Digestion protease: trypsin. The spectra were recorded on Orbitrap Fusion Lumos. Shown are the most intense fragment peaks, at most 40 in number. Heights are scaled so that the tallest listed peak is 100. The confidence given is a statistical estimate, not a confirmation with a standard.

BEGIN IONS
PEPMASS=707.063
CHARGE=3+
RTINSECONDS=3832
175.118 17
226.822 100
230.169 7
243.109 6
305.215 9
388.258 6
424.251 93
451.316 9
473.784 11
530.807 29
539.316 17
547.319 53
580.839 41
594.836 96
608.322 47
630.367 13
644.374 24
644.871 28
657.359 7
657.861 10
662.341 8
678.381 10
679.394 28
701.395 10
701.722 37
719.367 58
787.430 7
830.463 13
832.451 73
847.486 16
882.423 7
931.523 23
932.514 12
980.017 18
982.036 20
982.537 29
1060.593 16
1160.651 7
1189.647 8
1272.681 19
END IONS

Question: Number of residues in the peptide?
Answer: The peptide has 17 residues.

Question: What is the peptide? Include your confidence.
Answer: {"[TMTpro]-RGTLDVNQVIGDTTAVR": "99%"}

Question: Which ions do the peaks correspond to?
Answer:
175.12 → y1
547.32 → y5
662.34 → y6
719.37 → y7
832.45 → y8
931.52 → y9
1272.68 → y12
847.49 → b5
424.25 → b5^2+
473.78 → b6^2+
1060.59 → b7
530.81 → b7^2+
594.84 → b8^2+
644.37 → b9^2+
830.46 → b5-17
701.40 → precursor-17^3+
243.11 → internal-NQ
305.22 → tag ion
644.87 → b9^2+ iso1

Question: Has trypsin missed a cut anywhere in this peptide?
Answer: Missed after R1; count 1.